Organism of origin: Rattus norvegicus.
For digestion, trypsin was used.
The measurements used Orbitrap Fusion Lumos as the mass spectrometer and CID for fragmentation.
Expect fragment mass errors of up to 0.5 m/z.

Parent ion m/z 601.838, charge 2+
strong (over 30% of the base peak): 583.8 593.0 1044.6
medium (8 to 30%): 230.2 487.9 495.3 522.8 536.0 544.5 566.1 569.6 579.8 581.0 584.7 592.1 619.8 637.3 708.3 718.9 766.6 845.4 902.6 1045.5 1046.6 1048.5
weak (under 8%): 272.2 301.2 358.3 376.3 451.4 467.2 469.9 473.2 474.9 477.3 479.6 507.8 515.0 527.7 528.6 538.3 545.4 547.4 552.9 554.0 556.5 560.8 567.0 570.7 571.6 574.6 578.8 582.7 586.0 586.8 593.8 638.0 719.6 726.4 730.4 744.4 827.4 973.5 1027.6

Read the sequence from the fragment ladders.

Given a precursor m/z of 601.838 and a charge of 2+, the neutral mass equals 1201.661 Da.

y ladder, starting at 19.018 for water plus a proton, read from the C-terminus:
y1 376.3: +357.3 = K(+229.16)
y3 637.3: +261.0 = a gap, perhaps C(+57.02) + T, or F + N, or M(+15.99) + N
y4 708.3: +71.0 = A
y5 845.4: +137.1 = H
y6 902.6: +57.2 = G
What is left from the last y ion to MH+: 300.1 = A with the terminal +229.16

b series (read from the N-terminus; start 1.007, a proton):
b1 301.2: +300.2 = A with the terminal +229.16
b3 495.3: +194.1 = a gap, perhaps G + H, or P + P
b5 726.4: +231.1 = a gap, perhaps A + C(+57.02)
What remains between the final b ion and the whole peptide (MH+, less water)? 458.3 = a gap, perhaps K(+229.16) + T

Across the two ladders, b 726.4 to the complement of y 637.3: 160.0 = C(+57.02)
Across the two ladders, b 726.4 to the complement of y 376.3: 101.0 = T

The matched sequence, [+229.1629]-AGHAC[+57.0215]TK[+229.1629], has a theoretical mass of 1201.664 Da.

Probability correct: 0.99
Peaks accounted for:
376.3  y1 +K[+229.1629]
637.3  y3 +C[+57.0215]T
708.3  y4 +A
845.4  y5 +H
902.6  y6 +G
301.2  b1 +[+229.1629]-A
495.3  b3 +GH
726.4  b5 +AC[+57.0215]
467.2  a3
538.3  a4
593.0  p-H2O++